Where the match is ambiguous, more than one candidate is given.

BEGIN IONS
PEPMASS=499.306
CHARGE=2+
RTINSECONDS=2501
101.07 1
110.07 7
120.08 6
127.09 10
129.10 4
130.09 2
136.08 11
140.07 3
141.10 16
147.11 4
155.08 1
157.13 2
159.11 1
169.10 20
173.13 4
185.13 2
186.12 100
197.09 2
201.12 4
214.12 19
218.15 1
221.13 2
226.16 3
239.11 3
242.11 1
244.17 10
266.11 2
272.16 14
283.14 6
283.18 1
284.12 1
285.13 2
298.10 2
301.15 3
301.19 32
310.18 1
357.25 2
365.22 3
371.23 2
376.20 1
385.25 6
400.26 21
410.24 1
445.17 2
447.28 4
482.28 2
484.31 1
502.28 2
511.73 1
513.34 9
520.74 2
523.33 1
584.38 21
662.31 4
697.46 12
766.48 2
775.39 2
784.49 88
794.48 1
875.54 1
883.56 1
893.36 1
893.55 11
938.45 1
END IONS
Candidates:
1) NVSIAIVGPK (secure, 99%)
PTMs: none
Molecular formula: C45H80N12O13
Monoisotopic mass: 996.5968 Da
Matched intensity: 76%
Backbone bonds with an ion: 9 of 9
Precursor neutral mass: 996.597 Da
Order not shown by the fragments: none
Assigned peaks: {"internal-GP-CO": 127.09, "y1-H2O": 129.10, "y1-NH3": 130.09, "y1": 147.11, "internal-GP": 155.08, "internal-IA-CO": 157.13, "internal-SI-CO": 173.13, "internal-IA": 185.13, "a2": 186.12, "b2-NH3": 197.09, "internal-SI": 201.12, "b2": 214.12, "y2-H2O": 226.16, "y2": 244.17, "internal-SIA": 272.16, "b3-H2O": 283.14, "y3-H2O": 283.18, "b3-NH3": 284.12, "b3": 301.15, "y3": 301.19, "internal-VSIA": 371.23, "internal-SIAI": 385.25, "y4": 400.26, "y5": 513.34, "y6": 584.38, "y7": 697.46, "y8-H2O": 766.48, "y8": 784.49, "y9": 883.56}
Apparently also in the isolation window: QTVTHTFAGDYLC(+57.02)HFAK (4+), giving y2 218.15, y3 365.22, y4 502.28, y5 662.31, y6 775.39, y7 938.45

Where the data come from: Proteins were subjected to digestion with trypsin. Spectra from Q Exactive, fragmentation method HCD.